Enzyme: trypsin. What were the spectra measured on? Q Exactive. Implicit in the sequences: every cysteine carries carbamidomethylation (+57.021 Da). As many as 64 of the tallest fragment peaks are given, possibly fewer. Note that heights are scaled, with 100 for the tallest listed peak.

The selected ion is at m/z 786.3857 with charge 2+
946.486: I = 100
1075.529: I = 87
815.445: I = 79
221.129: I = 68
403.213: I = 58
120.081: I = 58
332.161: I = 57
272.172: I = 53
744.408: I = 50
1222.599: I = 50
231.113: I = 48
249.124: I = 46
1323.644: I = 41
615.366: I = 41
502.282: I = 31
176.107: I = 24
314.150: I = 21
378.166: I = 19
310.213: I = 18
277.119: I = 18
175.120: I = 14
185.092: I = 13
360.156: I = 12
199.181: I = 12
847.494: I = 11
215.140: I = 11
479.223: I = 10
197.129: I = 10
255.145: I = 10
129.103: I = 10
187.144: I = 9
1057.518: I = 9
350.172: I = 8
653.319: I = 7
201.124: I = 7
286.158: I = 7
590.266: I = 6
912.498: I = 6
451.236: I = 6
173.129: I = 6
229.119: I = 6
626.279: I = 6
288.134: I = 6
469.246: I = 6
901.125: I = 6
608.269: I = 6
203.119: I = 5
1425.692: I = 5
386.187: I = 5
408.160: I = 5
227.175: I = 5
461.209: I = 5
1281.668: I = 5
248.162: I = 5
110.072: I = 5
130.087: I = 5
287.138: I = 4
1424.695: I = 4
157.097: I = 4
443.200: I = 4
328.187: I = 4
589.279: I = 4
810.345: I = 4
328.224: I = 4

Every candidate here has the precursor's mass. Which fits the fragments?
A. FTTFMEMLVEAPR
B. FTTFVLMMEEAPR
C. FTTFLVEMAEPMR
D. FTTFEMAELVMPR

Selected: D, FTTFEMAELVMPR. The b and y ion matches total 9 for A, 8 for B, 8 for C and 15 for D.

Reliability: secure
What each peak is:
| m/z | ion |
|---|---|
| 120.081 | immonium F |
| 175.120 | y1 |
| 221.129 | a2 |
| 231.113 | b2-H2O |
| 249.124 | b2 |
| 255.145 | y2-NH3 |
| 272.172 | y2 |
| 277.119 | internal-FE |
| 332.161 | b3-H2O |
| 350.172 | b3 |
| 360.156 | internal-TFE-H2O |
| 378.166 | internal-TFE |
| 386.187 | y3-NH3 |
| 403.213 | y3 |
| 408.160 | internal-FEM |
| 502.282 | y4 |
| 608.269 | b5-H2O |
| 615.366 | y5 |
| 626.279 | b5 |
| 653.319 | y11-H2O^2+ |
| 744.408 | y6 |
| 810.345 | b7-H2O |
| 815.445 | y7 |
| 946.486 | y8 |
| 1057.518 | y9-H2O |
| 1075.529 | y9 |
| 1222.599 | y10 |
| 1323.644 | y11 |
| 1424.695 | y12 |
| 1425.692 | y12 iso1 |